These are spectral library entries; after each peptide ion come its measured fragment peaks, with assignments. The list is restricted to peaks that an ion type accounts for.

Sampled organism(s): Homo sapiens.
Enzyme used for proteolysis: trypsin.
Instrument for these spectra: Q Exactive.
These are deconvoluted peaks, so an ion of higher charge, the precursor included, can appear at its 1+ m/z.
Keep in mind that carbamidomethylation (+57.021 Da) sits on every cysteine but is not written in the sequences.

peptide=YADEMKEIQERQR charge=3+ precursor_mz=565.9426
1461.713, int 100 "y11" / 1217.642, int 73 "y9" / 1346.685, int 51 "y10" /
207.113, int 49 "a2" / 766.885, int 40 "y12^2" / 543.803, int 31 "y8^2" /
459.279, int 20 "y3" / 664.844, int 18 "y10-H2O^2" / 235.108, int 17 "b2" /
722.848, int 16 "y11-NH3^2" / 479.756, int 12 "y7^2"
Assignment confidence: 99%